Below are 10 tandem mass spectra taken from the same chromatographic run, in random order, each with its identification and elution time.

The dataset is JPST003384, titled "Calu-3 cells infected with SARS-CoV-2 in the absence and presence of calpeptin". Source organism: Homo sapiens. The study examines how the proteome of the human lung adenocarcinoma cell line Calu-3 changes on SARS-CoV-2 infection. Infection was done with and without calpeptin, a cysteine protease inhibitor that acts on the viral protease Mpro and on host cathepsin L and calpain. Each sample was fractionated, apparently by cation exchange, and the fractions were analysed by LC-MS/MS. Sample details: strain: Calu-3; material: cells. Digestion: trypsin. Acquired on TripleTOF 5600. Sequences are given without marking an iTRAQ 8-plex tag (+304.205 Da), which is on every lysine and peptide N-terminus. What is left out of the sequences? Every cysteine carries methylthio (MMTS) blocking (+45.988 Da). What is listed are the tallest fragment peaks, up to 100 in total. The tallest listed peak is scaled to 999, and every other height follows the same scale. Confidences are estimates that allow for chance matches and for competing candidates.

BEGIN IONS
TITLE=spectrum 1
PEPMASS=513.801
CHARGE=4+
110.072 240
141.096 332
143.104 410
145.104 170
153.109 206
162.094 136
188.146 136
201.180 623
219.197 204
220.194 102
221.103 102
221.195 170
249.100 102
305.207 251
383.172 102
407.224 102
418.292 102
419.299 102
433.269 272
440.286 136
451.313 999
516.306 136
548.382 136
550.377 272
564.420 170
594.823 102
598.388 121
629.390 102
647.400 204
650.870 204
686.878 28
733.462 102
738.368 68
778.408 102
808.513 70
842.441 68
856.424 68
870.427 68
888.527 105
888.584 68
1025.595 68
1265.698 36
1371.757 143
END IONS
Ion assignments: 110.072 imm(H) | 433.269 b1 | 451.313 y1 | 516.306 b2-H2O | 550.377 y2 | 629.390 b3-H2O | 647.400 b3 | 650.870 b8 2+ | 888.527 b5 | 1025.595 b6 | 1371.757 b9
Sequences that fit:
1. QTLIQHFQAMVK | 0.99
tR = 51.5 min

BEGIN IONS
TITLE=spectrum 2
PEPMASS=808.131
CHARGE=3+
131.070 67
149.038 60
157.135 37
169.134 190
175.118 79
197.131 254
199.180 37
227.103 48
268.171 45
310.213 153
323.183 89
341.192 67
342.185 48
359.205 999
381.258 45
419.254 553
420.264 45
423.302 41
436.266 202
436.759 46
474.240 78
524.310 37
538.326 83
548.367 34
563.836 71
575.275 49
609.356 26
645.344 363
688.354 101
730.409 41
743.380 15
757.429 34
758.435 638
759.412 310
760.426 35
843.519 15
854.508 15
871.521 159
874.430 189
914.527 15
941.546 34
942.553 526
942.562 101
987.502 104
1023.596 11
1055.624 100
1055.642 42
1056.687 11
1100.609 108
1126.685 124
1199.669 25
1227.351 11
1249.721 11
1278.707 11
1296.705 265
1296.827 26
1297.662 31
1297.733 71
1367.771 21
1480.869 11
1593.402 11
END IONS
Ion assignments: 169.134 internal-PV-CO | 175.118 y1 | 197.131 internal-PV | 227.103 internal-PE | 310.213 internal-PVL | 341.192 y3-H2O | 359.205 y3 | 419.254 b1 | 524.310 internal-PEILA | 538.326 internal-PVLLD | 575.275 y5 | 645.344 b3 | 688.354 y6 | 758.435 b4 | 759.412 y7 | 843.519 a5 | 854.508 b5-NH3 | 871.521 b5 | 874.430 y8 | 942.553 b6 | 987.502 y9 | 1055.642 b7 | 1100.609 y10 | 1126.685 b8 | 1199.669 y11 | 1278.707 y12-H2O | 1296.705 y12 | 1367.771 y13
Sequences that fit:
1. NPEILAIAPVLLDALTDPSR | 0.99
tR = 74.1 min

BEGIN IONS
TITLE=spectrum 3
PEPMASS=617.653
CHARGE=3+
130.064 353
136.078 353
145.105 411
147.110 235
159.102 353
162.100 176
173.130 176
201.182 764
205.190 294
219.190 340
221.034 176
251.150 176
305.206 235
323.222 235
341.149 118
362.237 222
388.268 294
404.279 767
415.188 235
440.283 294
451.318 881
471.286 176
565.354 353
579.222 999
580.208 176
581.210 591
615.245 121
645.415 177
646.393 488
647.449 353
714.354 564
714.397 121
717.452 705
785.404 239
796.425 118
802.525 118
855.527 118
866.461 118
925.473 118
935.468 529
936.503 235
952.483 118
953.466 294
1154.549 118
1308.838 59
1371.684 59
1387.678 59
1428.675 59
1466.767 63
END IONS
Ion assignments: 404.279 b1 | 451.318 y1 | 565.354 y2 | 646.393 b3 | 714.354 y3 | 717.452 b4 | 785.404 y4 | 925.473 a6 | 935.468 b6-H2O | 953.466 b6
Sequences that fit:
1. VLEACSIACNK | 0.99
tR = 61.4 min

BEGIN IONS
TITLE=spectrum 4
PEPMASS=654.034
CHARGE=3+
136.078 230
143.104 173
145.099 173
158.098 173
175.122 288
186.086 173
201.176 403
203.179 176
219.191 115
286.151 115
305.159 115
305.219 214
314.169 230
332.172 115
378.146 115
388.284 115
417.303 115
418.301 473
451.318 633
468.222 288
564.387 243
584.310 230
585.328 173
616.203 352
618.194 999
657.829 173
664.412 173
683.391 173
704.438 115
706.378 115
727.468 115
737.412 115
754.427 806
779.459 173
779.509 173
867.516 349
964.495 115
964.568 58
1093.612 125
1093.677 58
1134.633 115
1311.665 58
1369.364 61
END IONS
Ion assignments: 136.078 imm(Y) | 175.122 y1 | 305.159 y2-NH3 | 418.301 b1 | 468.222 y3-NH3 | 584.310 y4 | 683.391 y5 | 737.412 y6-NH3 | 754.427 y6 | 779.459 b4 | 867.516 y7
Sequences that fit:
1. LFVDGQEIAVVYFR | 0.99
tR = 62.4 min

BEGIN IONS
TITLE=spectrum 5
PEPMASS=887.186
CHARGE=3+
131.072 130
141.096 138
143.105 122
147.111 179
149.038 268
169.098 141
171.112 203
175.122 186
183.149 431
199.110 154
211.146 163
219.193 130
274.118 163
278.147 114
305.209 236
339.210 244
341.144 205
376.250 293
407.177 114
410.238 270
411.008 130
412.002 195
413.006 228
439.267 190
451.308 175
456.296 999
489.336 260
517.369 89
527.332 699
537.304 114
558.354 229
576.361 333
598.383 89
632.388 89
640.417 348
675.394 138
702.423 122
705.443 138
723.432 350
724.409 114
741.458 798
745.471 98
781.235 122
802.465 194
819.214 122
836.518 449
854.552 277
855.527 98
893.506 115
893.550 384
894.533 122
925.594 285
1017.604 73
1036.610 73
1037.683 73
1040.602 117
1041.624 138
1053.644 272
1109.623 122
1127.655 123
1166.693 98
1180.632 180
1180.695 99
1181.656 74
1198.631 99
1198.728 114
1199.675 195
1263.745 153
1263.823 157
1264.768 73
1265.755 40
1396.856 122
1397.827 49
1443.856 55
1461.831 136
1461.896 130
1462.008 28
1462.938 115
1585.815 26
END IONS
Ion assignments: 169.098 internal-AP | 171.112 internal-LG | 175.122 y1 | 183.149 internal-PI-CO | 199.110 internal-PT | 211.146 internal-PI | 376.250 b1 | 410.238 internal-PIQA | 439.267 y4-NH3 | 456.296 y4 | 489.336 b2 | 527.332 y5 | 537.304 internal-PTPIQ | 558.354 b3-H2O | 576.361 b3 | 632.388 y12 2+ | 640.417 y6 | 723.432 b4 | 741.458 y7 | 836.518 b5 | 854.552 y8 | 893.550 b6 | 925.594 y9 | 1036.610 y10-NH3 | 1040.602 b7 | 1053.644 y10 | 1109.623 b8-H2O | 1127.655 b8 | 1443.856 y14-H2O | 1461.896 y14
Sequences that fit:
1. ALSFLGFSAPTPIQALTLAPAIR | 0.99
tR = 71.1 min

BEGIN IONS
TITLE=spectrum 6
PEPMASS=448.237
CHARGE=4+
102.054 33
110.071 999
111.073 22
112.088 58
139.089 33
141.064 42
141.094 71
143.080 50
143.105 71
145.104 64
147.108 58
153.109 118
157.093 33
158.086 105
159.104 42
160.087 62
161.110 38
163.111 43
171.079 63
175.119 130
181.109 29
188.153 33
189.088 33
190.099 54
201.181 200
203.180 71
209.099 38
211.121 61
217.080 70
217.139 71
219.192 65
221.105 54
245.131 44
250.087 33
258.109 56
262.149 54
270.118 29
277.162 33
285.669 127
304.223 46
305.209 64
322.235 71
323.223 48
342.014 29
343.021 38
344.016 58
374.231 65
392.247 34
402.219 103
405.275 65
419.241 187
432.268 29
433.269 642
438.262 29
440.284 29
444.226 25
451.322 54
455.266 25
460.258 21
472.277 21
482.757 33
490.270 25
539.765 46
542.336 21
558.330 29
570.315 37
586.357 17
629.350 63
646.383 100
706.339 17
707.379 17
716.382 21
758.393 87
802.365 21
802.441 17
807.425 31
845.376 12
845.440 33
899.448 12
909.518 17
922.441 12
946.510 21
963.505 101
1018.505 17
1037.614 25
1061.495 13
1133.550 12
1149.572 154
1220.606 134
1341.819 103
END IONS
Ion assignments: 102.054 imm(E) | 110.071 imm(H) | 111.073 imm(H) M+1 | 112.088 imm(R-NH3) | 143.080 internal-AA | 171.079 internal-TS-H2O | 175.119 y1 | 189.088 internal-TS | 217.080 internal-DT | 245.131 internal-PF | 258.109 internal-AAD | 285.669 b2 2+ | 402.219 y3-NH3 | 405.275 a1 | 419.241 y3 | 433.269 b1 | 539.765 y9 2+ | 542.336 a2 | 629.350 y5-NH3 | 646.383 y5 | 758.393 y6-NH3 | 845.440 y7-NH3 | 963.505 y8 | 1061.495 y9-NH3 | 1149.572 y10 | 1220.606 y11
Sequences that fit:
1. QHAADTSEARPFR | 0.99
tR = 24.7 min

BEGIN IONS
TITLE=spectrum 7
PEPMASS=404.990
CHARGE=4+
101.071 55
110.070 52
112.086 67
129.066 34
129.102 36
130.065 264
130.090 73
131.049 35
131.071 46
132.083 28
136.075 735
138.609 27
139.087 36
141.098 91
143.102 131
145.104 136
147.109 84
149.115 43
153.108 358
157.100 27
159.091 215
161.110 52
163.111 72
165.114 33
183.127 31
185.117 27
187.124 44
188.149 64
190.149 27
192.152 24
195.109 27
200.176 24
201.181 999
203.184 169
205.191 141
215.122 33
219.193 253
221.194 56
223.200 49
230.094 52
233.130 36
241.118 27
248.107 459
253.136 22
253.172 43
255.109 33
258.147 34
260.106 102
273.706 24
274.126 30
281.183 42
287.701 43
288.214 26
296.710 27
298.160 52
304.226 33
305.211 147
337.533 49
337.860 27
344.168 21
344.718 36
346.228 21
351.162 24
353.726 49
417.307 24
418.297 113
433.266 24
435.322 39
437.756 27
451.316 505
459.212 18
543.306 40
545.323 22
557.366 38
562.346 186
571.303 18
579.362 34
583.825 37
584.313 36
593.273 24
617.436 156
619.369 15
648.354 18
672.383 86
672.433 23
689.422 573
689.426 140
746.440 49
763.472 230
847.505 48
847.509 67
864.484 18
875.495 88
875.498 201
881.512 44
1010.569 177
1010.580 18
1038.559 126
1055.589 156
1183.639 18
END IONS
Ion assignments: 101.071 imm(Q) | 112.086 imm(R-NH3) | 136.075 imm(Y) | 159.091 imm(W) | 287.701 b2 2+ | 305.211 whole tag | 418.297 b1 | 451.316 y1 | 557.366 b2-NH3 | 562.346 y2-NH3 | 583.825 b6 2+ | 689.426 b3 | 847.505 a4 | 875.498 b4 | 1010.569 a5 | 1038.559 b5
Sequences that fit:
1. IRDWYQK | 0.99
tR = 37.6 min

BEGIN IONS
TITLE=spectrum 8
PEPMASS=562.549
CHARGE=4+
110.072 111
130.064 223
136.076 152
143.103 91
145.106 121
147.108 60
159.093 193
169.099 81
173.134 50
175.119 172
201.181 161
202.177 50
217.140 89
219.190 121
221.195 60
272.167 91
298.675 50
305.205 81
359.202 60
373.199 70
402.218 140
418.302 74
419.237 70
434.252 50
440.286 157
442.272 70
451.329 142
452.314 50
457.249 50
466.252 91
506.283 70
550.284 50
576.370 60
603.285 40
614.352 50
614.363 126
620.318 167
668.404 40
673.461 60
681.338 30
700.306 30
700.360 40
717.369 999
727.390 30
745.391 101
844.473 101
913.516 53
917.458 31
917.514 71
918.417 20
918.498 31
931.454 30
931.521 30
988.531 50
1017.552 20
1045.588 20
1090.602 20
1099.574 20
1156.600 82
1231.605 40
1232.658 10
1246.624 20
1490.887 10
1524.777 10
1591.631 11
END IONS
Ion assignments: 110.072 imm(H) | 159.093 imm(W) | 175.119 y1 | 272.167 b2 2+ | 298.675 b3-H2O 2+ | 373.199 b4 2+ | 402.218 y3-NH3 | 419.237 y3 | 442.272 b1 | 457.249 b6-H2O 2+ | 466.252 b6 2+ | 550.284 b7-H2O 2+ | 603.285 y5-NH3 | 614.352 b3 | 620.318 y5 | 700.360 b11-H2O 2+ | 717.369 y6 | 727.390 b4-H2O | 745.391 b4 | 844.473 b5 | 1099.574 b7-H2O | 1156.600 b8-H2O | 1231.605 b9
Sequences that fit:
1. HTAMVSWGGVSIPNSPFR | 0.99
tR = 50.6 min

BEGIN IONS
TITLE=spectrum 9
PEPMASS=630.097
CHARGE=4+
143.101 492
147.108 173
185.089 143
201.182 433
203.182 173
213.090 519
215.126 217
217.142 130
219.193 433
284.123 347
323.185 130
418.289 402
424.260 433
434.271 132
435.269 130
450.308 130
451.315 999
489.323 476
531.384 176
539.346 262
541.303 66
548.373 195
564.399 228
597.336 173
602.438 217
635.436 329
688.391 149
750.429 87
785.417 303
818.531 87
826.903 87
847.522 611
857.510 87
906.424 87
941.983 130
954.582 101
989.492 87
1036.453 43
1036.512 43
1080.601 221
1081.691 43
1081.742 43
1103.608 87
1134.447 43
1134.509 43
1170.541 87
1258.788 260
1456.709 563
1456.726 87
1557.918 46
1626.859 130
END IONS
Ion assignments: 284.123 internal-PDA | 424.260 y5 2+ | 451.315 y1 | 564.399 y2 | 597.336 b7 2+ | 635.436 y3 | 785.417 b10 2+ | 847.522 y5 | 941.983 b13 2+ | 1080.601 b6 | 1456.726 b9
Sequences that fit:
1. EFTRLEICNLTPDALK | 0.99
tR = 56.8 min

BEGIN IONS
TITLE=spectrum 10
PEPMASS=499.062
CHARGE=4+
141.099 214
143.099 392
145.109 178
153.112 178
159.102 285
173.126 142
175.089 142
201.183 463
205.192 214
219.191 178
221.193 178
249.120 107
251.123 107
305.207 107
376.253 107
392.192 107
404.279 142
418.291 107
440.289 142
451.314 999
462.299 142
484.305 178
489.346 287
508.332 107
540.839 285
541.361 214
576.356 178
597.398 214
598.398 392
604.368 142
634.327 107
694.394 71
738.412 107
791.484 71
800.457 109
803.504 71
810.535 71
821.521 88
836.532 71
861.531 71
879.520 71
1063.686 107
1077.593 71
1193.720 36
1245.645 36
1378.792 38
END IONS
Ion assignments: 451.314 y1 | 484.305 b3 2+ | 540.839 b4 2+ | 597.398 b5 2+ | 598.398 y2 | 800.457 y4 | 1378.792 b7-NH3
Sequences that fit:
1. KETLLAMFK | 0.95
tR = 51.8 min